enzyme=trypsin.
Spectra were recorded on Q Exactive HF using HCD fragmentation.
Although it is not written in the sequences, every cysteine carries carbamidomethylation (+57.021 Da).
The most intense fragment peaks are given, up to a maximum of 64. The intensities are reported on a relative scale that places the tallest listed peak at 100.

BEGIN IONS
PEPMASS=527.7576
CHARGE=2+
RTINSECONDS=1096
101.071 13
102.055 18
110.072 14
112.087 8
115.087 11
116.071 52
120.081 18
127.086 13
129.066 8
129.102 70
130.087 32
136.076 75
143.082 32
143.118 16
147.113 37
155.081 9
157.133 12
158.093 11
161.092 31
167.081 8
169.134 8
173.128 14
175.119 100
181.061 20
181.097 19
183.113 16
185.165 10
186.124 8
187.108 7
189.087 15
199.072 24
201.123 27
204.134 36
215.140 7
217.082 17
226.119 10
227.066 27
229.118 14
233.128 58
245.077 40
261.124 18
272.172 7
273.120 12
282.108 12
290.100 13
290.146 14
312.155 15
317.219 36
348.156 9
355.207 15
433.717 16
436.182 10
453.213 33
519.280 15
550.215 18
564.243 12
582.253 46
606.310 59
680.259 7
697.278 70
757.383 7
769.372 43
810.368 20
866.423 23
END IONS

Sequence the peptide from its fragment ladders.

The precursor at m/z 527.7576, charge 2+, has a neutral mass of 1053.501 Da.

y fragments, read from the C-terminus, starting with one water and one proton (19.018):
y1 147.113: +128.095 = K
y2 204.134: +57.021 = G
y3 317.219: +113.085 = L/I
y5 519.280: +202.061 = a gap, perhaps A + M, or D + S
y6 606.310: +87.030 = S
y7 769.372: +163.062 = Y
y8 866.423: +97.051 = P
Step from the last y ion to MH+: 188.08 = a gap, perhaps S + T

What the steps support is {188.08}PYS{202.061}LGK; they leave the rest open. L = Leu or Ile.

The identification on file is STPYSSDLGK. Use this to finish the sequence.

Gap 188.08 -> ST (188.080)
Gap 202.061 -> SD (202.059)
Its calculated mass is 1053.498 Da, and the precursor gives 1053.501.

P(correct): 99%
Explained peaks:
* 147.11 = y1+
* 204.13 = y2+
* 317.22 = y3+
* 519.28 = y5+
* 606.31 = y6+
* 769.37 = y7+
* 866.42 = y8+
* 433.72 = y8++
* 189.09 = b2+
* 129.10 = y1-H2O+
* 130.09 = y1-NH3+
* 186.12 = y2-H2O+
* 187.11 = y2-NH3+
* 161.09 = a2+
* 290.10 = internal SSD
* 348.16 = internal PYS
* 550.22 = internal PYSSD
* 136.08 = immonium Y
Likely co-fragmented peptide: EDIDEYDR, charge 2, m/z 527.72; its peaks: y1+ 175.12, b2+ 245.08, y2+ 290.15, y3+ 453.21, y4+ 582.25, y5+ 697.28, y6+ 810.37